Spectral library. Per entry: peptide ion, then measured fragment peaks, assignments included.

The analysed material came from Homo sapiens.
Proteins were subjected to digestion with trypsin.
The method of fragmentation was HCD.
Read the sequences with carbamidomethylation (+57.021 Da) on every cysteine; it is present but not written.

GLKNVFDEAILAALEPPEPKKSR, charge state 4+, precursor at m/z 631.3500
101.07=10
102.06=20 = immonium E
103.05=3
104.05=3
110.07=32
115.09=9
116.07=5
120.08=99 = immonium F
126.05=3
127.09=6
129.10=100
130.07=16
130.09=13
133.09=10
136.08=52
141.10=6 = b3-18^2+
143.08=3
143.12=17 = a2
147.11=21
155.08=3
155.12=6
157.13=28
158.09=3 = y1-17
159.08=5
159.09=19
169.10=6
169.13=3
171.11=8 = b2
171.15=3
173.13=32
175.09=3
175.12=25 = y1
178.05=11
181.10=3
183.08=3
183.11=10
183.15=8
185.13=21
185.16=11
186.12=6
187.07=3
187.14=10
195.11=3
197.13=6
199.11=11
199.18=10
200.14=6
201.12=27
207.11=10
210.03=17
211.15=6
213.09=3
213.16=7
215.14=11
217.08=3
219.15=3
226.12=6
227.10=12
228.14=3
229.12=11
233.16=6
235.11=6
240.10=3
240.13=8
243.13=11
245.08=3
249.12=3
256.17=12 = internal LAA
260.20=9
289.13=3
308.20=3 = y5^2+
314.17=3 = internal EAI
350.28=5
385.21=3 = internal AALE
407.26=3
421.25=7 = y7^2+
446.27=11
463.32=3
469.77=78 = y8^2+
525.29=13 = y9-18^2+
545.34=12
613.37=5
615.39=17 = y5
626.36=8 = y11^2+
644.42=12
661.87=8 = y12^2+
745.42=3
759.38=6
772.46=9
774.42=3 = b7
805.41=3
841.49=16 = y7
847.00=7
872.46=3
894.47=3
902.46=3
903.45=6 = b8
938.54=38 = y8
974.49=11 = b9
1067.58=3 = y9
Confidence in the match: probable, 90%